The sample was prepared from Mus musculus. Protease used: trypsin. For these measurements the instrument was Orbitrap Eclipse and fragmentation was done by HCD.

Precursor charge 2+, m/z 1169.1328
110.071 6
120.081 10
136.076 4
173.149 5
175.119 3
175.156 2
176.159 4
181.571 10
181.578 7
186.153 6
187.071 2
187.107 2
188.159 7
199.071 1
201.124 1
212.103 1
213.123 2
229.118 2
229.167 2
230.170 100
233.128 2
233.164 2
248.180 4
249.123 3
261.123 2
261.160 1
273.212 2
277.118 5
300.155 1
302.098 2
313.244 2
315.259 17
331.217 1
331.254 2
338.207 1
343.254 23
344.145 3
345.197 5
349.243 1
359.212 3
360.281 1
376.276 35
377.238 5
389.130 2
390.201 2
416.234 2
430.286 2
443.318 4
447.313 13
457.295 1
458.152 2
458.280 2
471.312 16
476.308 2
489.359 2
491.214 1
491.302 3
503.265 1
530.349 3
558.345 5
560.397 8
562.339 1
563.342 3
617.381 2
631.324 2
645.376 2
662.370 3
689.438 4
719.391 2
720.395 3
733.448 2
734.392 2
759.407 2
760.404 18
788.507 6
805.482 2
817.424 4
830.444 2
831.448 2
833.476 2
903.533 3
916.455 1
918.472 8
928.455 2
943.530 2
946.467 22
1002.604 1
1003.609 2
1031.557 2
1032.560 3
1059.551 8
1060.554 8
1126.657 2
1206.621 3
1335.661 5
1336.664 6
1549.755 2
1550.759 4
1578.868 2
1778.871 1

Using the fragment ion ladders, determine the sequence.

At charge 2+, a precursor m/z of 1169.1328 gives a neutral mass of 2336.251 Da.

We read the y series from the C-terminus, starting from water plus a proton (19.018):
y1 376.276: +357.258 = K(+229.16)
y2 447.313: +71.037 = A
y3 560.397: +113.084 = L/I
y4 689.438: +129.041 = E
y5 788.507: +99.069 = V
y6 903.533: +115.026 = D
y7 1002.604: +99.071 = V
Gap between the last y ion and the whole peptide (MH+): 1334.65 = an unassigned stretch

With a proton (1.007) as the starting point, the b ladder from the N-terminus reads:
b1 343.254: +342.247 = L/I with the terminal +229.16
b2 471.312: +128.058 = Q
b3 558.345: +87.033 = S
b4 645.376: +87.031 = S
b5 760.404: +115.028 = D
b6 817.424: +57.020 = G
b7 946.467: +129.043 = E
b8 1059.551: +113.084 = L/I
b9 1206.621: +147.070 = F
b10 1335.661: +129.040 = E
b12 1549.755: +214.094 = a gap, perhaps D + V

Result: [+229.1629]-LQSSDGEIFEVDVEIAK[+229.1629], 2336.252 Da (calculated). These steps cannot tell L from I.

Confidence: confident
Labelled peaks: 376.28 y1; 447.31 y2; 560.40 y3; 689.44 y4; 788.51 y5; 903.53 y6; 1002.60 y7; 343.25 b1; 471.31 b2; 558.35 b3; 645.38 b4; 760.40 b5; 817.42 b6; 946.47 b7; 1059.55 b8; 1206.62 b9; 1335.66 b10; 1549.76 b12; 430.29 y2-17; 928.46 b7-18; 315.26 a1; 443.32 a2; 530.35 a3; 617.38 a4; 918.47 a7; 1031.56 a8; 187.07 internal GE; 201.12 internal EV-28; 229.12 internal EV; 233.16 internal IF-28; 249.12 internal FE-28; 261.16 internal IF; 277.12 internal FE; 300.16 internal GEI; 302.10 internal DGE; 344.15 internal EVD; 389.13 internal SDGE; 390.20 internal EIF; 491.21 internal FEVD; 120.08 imm F; 230.17 tag ion; 1032.56 a8 iso1; 1060.55 b8 iso1; 1336.66 b10 iso1; 1550.76 b12 iso1